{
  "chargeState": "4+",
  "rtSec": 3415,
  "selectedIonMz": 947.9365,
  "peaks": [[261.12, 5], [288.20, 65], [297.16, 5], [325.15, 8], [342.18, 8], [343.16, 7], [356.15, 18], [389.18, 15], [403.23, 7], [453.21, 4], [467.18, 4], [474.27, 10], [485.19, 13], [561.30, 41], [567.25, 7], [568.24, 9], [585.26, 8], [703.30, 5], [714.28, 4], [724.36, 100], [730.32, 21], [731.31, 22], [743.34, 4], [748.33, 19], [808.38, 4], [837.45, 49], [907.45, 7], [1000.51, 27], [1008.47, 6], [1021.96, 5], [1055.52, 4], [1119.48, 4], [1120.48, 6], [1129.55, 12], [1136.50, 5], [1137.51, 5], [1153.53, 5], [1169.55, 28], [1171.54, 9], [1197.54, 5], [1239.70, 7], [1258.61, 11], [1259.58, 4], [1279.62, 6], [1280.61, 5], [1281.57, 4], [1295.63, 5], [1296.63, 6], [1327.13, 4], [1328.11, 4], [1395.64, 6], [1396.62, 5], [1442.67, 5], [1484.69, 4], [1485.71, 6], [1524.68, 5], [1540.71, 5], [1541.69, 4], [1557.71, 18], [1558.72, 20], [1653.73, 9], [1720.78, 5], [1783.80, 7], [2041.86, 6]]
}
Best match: ENVQNYPYQPNTGIHGMVFDPEEEYLYSADLR
Confidence: strong, 90%
Precursor error: +1.8 ppm | Bond coverage: 13 of 31 | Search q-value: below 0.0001 | Measured neutral mass: 3787.717 Da
Marked peaks: 261.12 = int. YP, 288.20 = y2, 325.15 = b3-H2O, 342.18 = int. NVQ, 343.16 = b3, 356.15 = int. PEE, 389.18 = int. PYQ, 403.23 = y3, 453.21 = b4-H2O, 474.27 = y4, 485.19 = int. PEEE, 561.30 = y5, 567.25 = b5-H2O, 568.24 = b5-NH3, 585.26 = b5, 724.36 = y6, 730.32 = b6-H2O, 731.31 = b6-NH3, 748.33 = b6, 837.45 = y7, 1000.51 = y8, 1119.48 = b9-NH3, 1129.55 = y9, 1136.50 = b9, 1137.51 = b9 isotope, 1484.69 = y12, 1485.71 = y12 isotope, 1524.68 = b26-NH3++

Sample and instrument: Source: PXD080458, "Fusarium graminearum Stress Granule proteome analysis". The sample derives from Fusarium graminearum. Conditions of this sample: extract: stress granule-enriched fraction. Proteolytic enzyme: trypsin. Acquisition instrument: Q Exactive.